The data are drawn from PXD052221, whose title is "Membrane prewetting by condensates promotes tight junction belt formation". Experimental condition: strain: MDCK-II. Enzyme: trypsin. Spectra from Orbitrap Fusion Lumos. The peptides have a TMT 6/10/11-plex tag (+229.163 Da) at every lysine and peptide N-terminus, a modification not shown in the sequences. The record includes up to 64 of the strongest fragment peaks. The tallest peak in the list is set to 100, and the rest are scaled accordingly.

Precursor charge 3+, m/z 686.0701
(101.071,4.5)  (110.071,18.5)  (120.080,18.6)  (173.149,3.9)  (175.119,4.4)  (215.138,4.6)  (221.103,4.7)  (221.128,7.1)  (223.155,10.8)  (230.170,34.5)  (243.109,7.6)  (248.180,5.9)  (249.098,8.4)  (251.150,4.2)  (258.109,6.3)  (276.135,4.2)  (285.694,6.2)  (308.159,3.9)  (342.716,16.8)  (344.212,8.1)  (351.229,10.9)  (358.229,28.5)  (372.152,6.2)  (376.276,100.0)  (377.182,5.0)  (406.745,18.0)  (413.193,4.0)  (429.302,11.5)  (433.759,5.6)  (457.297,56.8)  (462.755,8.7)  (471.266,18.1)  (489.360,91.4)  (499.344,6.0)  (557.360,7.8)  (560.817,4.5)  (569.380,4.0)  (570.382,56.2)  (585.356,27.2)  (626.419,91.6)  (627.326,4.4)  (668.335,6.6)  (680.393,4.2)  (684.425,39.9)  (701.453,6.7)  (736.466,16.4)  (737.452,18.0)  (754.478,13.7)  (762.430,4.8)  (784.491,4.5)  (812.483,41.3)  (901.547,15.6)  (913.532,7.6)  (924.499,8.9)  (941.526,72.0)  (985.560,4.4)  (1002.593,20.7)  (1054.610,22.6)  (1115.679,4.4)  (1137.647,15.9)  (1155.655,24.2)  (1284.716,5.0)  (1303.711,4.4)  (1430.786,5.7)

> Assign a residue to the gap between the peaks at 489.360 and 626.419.
Between the peaks lies a gap of 137.059, matching histidine (H), for which the residue mass is 137.059.

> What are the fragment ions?
376.276 is y1 +K, 489.360 is y2 +I, 626.419 is y3 +H, 754.478 is y4 +Q, 901.547 is y5 +F, 1002.593 is y6 +T, 1115.679 is y7 +L, 358.229 is b1 +Q, 457.297 is b2 +V, 570.382 is b3 +L, 684.425 is b4 +N, 812.483 is b5 +Q, 941.526 is b6 +E, 1054.610 is b7 +L, 1155.655 is b8 +T, 1430.786 is b10 +FQ, 736.466 is y4-H2O, 737.452 is y4-NH3, 985.560 is y6-NH3, 924.499 is b6-NH3, 1137.647 is b8-H2O, 1284.716 is b9-H2O, 429.302 is a2, 784.491 is a5, 913.532 is a6, 680.393 is prec-NH3+++, 215.138 is internal LT, 223.155 is internal HI-CO, 243.109 is internal NQ, 251.150 is internal HI, 258.109 is internal QE, 276.135 is internal FQ, 372.152 is internal NQE, 377.182 is internal TFQ, 413.193 is internal FQH, 101.071 is imm. Q, 110.071 is imm. H, 120.080 is imm. F, 230.170 is tag ion

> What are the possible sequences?
QVLNQELTFQHIK
Conf.: 0.99
Other candidates: none

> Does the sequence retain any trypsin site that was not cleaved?
Count: 0.

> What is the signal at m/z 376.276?
The peak at m/z 376.276 belongs to y1, i.e. the last residue (K), charge 1+.